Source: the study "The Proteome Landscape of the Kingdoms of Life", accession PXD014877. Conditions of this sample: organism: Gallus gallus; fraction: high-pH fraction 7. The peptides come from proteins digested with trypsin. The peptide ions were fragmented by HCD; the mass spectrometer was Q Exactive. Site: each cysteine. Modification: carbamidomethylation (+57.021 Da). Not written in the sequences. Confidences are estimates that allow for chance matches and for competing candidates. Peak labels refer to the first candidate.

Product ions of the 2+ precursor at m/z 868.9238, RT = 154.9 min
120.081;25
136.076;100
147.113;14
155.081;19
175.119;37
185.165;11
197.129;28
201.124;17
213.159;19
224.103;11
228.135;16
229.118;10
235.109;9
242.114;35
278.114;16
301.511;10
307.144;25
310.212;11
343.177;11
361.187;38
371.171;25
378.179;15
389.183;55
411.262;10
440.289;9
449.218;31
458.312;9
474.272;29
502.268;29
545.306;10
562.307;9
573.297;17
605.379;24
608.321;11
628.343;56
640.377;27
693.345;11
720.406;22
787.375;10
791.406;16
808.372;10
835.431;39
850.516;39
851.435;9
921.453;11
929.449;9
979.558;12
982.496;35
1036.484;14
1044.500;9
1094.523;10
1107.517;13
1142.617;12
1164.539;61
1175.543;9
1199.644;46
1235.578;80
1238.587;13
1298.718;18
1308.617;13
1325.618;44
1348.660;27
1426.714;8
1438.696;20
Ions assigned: 147.113: y1 +K, 307.144: y2 +C, 378.179: y3 +A, 449.218: y4 +A, 562.307: y5 +I, 693.345: y6 +M, 808.372: y7 +D, 921.453: y8 +I, 1036.484: y9 +D, 1107.517: y10 +A, 1164.539: y11 +G, 1235.578: y12 +A, 1348.660: y13 +I, 155.081: b2 +PG, 242.114: b3 +S, 389.183: b4 +F, 502.268: b5 +I, 1044.500: b11, 1175.543: b12 +M, 224.103: b3-H2O, 371.171: b4-H2O, 361.187: a4, 474.272: a5, 120.081: imm F
Top hit: PGSFIAGADIDMIAACK (prob. 0.99)
Modified residues: only the fixed ones
Molecular formula: C75H121N19O24S2
Error: +3.3 ppm
Intensity explained: 42%
Bonds covered: 15 of 16
Residues whose order the peaks leave open: P1-G2